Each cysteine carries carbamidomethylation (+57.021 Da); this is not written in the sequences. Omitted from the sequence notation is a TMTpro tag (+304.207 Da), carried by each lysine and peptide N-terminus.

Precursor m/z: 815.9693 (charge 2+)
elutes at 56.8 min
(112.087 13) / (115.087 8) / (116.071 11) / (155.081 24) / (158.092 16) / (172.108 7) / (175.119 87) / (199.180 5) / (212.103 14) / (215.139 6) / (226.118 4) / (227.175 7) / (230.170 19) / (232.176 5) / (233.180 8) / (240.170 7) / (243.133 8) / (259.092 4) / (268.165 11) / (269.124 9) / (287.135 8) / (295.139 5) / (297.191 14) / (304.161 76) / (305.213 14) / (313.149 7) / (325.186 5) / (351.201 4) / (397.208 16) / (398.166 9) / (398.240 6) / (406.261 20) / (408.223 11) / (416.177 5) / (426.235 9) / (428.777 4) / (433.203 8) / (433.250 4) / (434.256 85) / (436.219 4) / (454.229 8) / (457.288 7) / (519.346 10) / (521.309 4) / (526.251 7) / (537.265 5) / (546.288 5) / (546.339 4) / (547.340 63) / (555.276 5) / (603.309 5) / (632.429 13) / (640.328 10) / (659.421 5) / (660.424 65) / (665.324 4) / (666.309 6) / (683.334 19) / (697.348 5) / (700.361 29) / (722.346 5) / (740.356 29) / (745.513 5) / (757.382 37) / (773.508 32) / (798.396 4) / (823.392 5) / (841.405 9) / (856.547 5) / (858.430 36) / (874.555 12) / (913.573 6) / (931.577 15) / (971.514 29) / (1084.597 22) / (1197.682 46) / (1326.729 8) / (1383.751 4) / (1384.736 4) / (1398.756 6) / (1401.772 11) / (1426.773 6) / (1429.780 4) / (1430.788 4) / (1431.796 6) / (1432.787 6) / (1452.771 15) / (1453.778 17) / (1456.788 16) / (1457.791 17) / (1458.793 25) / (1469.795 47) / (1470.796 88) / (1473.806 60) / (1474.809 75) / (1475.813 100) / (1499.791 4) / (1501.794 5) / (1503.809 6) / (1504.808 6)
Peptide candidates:
1. ELLLTGPGLEER, 0.99
PTMs: only the fixed ones; Molecular formula: C66[13C]7H124N16[15N]2O23; Calculated mass: 1629.9262 Da; Precursor mass error: -1.3 ppm; Share of listed intensity explained: 55%; Protein match: Leucine-rich repeat-containing protein 47 (LRRC47, Q8N1G4); Residues: 23-34; Taxon: Homo sapiens; Observed mass: 1629.924 Da; Residues whose order the peaks leave open: none
Fragment annotation: 175.119 y1 | 434.256 b1 | 304.161 y2 | 660.424 b3 | 547.340 b2 | 1197.682 y11 | 757.382 y7 | 858.430 y8 | 773.508 b4 | 700.361 y6 | 971.514 y9 | 740.356 y7-NH3 | 155.081 int. GP | 1084.597 y10 | 406.261 a1 | 683.334 y6-NH3 | 397.208 int. PGLE | 158.092 y1-NH3 | 931.577 b6 | 212.103 int. GPG | 305.213 whole tag | 632.429 a3 | 112.087 R-NH3 immonium | 874.555 b5 | 268.165 int. PGL | 519.346 a2 | 841.405 y8-NH3 | 287.135 y2-NH3 | 433.203 y3 | 243.133 int. LE | 526.251 int. PGLEE | 227.175 int. LL | 313.149 int. TGPG | 215.139 int. LT | 913.573 b6-H2O | 546.288 y4 | 325.186 int. GPGL | 856.547 b5-H2O | 603.309 y5 | 199.180 int. LL-CO | 745.513 a4 | 416.177 y3-NH3 | 259.092 int. EE

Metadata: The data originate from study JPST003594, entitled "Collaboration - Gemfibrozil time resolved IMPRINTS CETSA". The sample comes from Homo sapiens. Time-resolved IMPRINTS-CETSA (thermal shift proteomics) study of PC3 prostate cancer cells treated with 1 mM gemfibrozil, to find proteins whose thermal stability changes over time after treatment. DMSO control and four treatment times (30 min, 2 h, 6 h, 12 h) in three biological replicates were TMT16-multiplexed per heating temperature and fractionated before LC-MS. Recorded for this sample: strain: PC3; fraction: 8. The proteins were cleaved with trypsin. The spectra come from Q Exactive, and fragmentation was by HCD.